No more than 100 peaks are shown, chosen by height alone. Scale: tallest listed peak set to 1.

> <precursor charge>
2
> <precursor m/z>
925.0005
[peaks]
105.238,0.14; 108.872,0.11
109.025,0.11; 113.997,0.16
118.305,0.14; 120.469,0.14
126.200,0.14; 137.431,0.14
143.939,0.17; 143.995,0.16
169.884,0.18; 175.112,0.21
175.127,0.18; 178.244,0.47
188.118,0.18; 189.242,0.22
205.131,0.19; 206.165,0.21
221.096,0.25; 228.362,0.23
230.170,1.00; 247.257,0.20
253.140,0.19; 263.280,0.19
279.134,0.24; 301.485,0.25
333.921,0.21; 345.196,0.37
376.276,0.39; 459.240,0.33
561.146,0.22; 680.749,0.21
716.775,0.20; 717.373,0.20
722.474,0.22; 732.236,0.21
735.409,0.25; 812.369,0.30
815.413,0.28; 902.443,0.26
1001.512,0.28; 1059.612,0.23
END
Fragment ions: y1+ = 376.28; y4+ = 735.41; b1+ = 345.20; b2+ = 459.24; b5+ = 815.41; b6+ = 902.44; b7+ = 1001.51; tag ion = 230.17
Rank 1: [TMT6plex]-DNLNESVITEEK[TMT6plex] (confidence 99%)
Chemical formula: C73[13C]8H135N17[15N]2O29 | Monoisotopic mass: 1847.9882 Da | Mass error: -1.0 ppm | Intensity explained: 32% | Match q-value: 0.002 | Measured neutral mass: 1847.986 Da | Order not fixed by the main ion series: L3-E5, T9-E11

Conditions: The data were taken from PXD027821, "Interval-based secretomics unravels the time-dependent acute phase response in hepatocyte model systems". Biological source: Homo sapiens. Sample conditions: material: secretome (cell culture supernatant). Digestion enzyme: trypsin. Mass spectrometer: Q Exactive.